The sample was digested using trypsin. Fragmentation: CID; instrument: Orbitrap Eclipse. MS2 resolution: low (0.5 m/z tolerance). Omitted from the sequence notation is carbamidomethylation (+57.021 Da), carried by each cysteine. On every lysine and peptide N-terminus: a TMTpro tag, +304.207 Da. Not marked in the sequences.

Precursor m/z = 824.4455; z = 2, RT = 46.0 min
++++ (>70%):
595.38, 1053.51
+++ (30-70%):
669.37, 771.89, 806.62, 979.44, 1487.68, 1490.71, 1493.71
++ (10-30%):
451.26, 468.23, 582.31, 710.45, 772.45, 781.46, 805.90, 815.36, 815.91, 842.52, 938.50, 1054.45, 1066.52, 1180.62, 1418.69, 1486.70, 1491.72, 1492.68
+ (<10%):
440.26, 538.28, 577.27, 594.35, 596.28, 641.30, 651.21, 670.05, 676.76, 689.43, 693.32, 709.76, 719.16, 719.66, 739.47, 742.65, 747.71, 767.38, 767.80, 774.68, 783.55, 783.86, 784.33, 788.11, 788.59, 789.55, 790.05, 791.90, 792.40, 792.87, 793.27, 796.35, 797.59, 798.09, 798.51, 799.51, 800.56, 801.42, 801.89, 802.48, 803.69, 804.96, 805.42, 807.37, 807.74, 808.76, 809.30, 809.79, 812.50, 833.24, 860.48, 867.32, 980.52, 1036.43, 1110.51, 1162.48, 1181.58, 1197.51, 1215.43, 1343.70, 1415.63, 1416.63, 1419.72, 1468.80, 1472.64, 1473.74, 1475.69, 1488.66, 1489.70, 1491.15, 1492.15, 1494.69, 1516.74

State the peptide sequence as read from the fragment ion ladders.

Precursor: m/z 824.4455; charge: 2+; neutral mass: 1646.876 Da.

Start at 19.018 (water plus a proton) and follow the y series from the C-terminus:
y1 451.26: +432.24 = K(+304.21)
y2 538.28: +87.02 = S
y3 595.38: +57.10 = G
y4 710.45: +115.07 = D
y5 781.46: +71.01 = A
y7 979.44: +197.98 = a gap consistent with P + T, or V + V
y8 1066.52: +87.08 = S
y9 1180.62: +114.10 = N
End of the y ladder to MH+: 467.26 = Y with the terminal +304.21

In the b series, reading runs from the N-terminus and begins at a proton (1.007):
b1 468.23: +467.22 = Y with the terminal +304.21
b2 582.31: +114.08 = N
b3 669.37: +87.06 = S
b(n) 938.50: +269.13 = a gap consistent with L/I + R
b(n) 1053.51: +115.01 = D
b(n) 1110.51: +57.00 = G
b(n) 1197.51: +87.00 = S
The whole peptide (MH+ - H2O) lies 432.36 above the last b ion, matching K(+304.21)

So far the sequence reads YNS<197.98>ADGSK, with masses in place of the unread parts.

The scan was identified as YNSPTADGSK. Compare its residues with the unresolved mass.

197.98 = PT (calculated 198.100)
The peptide's calculated mass is 1646.876 Da.

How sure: very strong, 99%
Matched peaks:
- 440.26: a1
- 451.26: y1
- 468.23: b1
- 538.28: y2
- 582.31: b2
- 595.38: y3
- 596.28: y3 M+1
- 641.30: a3
- 669.37: b3
- 710.45: y4
- 781.46: y5
- 815.36: parent-H2O++
- 938.50: b6
- 979.44: y7
- 980.52: y7 M+1
- 1036.43: b7-NH3
- 1053.51: b7
- 1054.45: b7 M+1
- 1066.52: y8
- 1110.51: b8
- 1180.62: y9
- 1181.58: y9 M+1
- 1197.51: b9